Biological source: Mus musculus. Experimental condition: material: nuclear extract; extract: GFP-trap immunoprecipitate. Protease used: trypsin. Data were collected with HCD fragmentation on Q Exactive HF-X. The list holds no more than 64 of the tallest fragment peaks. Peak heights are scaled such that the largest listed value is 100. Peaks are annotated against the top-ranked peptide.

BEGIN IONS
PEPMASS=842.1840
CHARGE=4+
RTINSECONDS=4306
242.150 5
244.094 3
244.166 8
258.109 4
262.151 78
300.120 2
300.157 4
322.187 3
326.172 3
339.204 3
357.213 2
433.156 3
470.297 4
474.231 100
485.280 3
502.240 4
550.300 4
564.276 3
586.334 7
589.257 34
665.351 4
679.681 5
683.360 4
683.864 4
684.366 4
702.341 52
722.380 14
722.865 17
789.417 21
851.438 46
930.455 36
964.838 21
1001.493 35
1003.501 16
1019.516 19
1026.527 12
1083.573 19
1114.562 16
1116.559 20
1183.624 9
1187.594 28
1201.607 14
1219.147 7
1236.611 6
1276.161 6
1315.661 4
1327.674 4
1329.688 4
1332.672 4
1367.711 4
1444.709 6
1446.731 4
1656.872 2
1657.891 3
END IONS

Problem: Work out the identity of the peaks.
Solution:
  262.151 y2 +SR
  474.231 y4 +PD
  589.257 y5 +D
  930.455 y8 +DIL
  1001.493 y9 +A
  1114.562 y10 +L
  1201.607 y11 +S
  1329.688 y12 +K
  665.351 y12^2
  433.156 b4
  702.341 b6 +IR
  502.240 b9^2 +TEA
  1116.559 b10 +L
  1187.594 b11 +A
  1315.661 b12 +K
  1444.709 b13 +E
  722.865 b13^2
  1656.872 b15 +IV
  679.681 b18^3 +HQD
  722.380 b19^3 +K
  1276.161 b23^2
  1332.672 b24^2 +I
  1446.731 b26^2 +LD
  964.838 b26^3
  300.120 b3-H2O
  244.094 int QD
  300.157 int LAD
  326.172 int LDP
  470.297 int KEIV

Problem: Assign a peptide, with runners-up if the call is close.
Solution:
  TSEDIRTEALAKEIVHQDKSLADILDPDSR	high, 99%

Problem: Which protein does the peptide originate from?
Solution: Protein Shroom3 (Shroom3, Q9QXN0), residues 1652 to 1681.

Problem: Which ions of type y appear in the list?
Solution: y2, y4, y5, y8, y9, y10, y11 and y12.

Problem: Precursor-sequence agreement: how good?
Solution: Calculated m/z 842.1850 implies an error of -1.2 ppm.